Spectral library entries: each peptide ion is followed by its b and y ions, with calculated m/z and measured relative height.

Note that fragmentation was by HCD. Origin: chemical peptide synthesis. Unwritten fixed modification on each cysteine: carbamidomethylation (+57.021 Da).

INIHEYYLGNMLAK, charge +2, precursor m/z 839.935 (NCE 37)
147.113; 66 [y1+]
218.150; 76 [y2+]
228.134; 100 [b2+]
331.234; 22 [y3+]
341.218; 10 [b3+]
462.274; 9 [y4+]
478.277; 26 [b4+]
576.317; 11 [y5+]
607.320; 53 [b5+]
633.339; 31 [y6+]
669.829; 11 [y11++]
746.423; 17 [y7+]
770.383; 40 [b6+]
909.486; 20 [y8+]
933.446; 51 [b7+]
1046.531; 24 [b8+]
1072.550; 18 [y9+]
1103.552; 24 [b9+]
1201.592; 24 [y10+]
1217.595; 40 [b10+]
1338.651; 10 [y11+]

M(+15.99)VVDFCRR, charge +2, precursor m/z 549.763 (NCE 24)
175.119; 18 [y1+]
247.111; 12 [b2+]
319.663; 100 [y4++]
346.180; 18 [b3+]
461.206; 29 [b4+]
638.319; 35 [y4+]
924.407; 6 [b7+]

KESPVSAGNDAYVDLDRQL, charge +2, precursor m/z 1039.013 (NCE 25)
258.145; 12 [b2+]
260.160; 4 [y2+]
345.177; 52 [b3+]
416.262; 69 [y3+]
442.230; 6 [b4+]
531.289; 17 [y4+]
541.298; 44 [b5+]
628.330; 21 [b6+]
644.373; 100 [y5+]
699.367; 37 [b7+]
756.389; 12 [b8+]
759.400; 50 [y6+]
768.868; 4 [y14++]
818.402; 4 [y15++]
858.468; 33 [y7+]
866.929; 62 [y16++]
870.432; 10 [b9+]
909.437; 33 [b17++]
910.445; 92 [y17++]
973.466; 46 [b18++]
974.966; 25 [y18++]
985.458; 63 [b10+]
1021.531; 40 [y8+]
1056.496; 12 [b11+]
1092.568; 75 [y9+]
1207.595; 12 [y10+]
1219.559; 13 [b12+]
1318.627; 13 [b13+]
1321.638; 8 [y11+]
1378.660; 29 [y12+]
1433.654; 15 [b14+]
1449.697; 10 [y13+]
1536.729; 6 [y14+]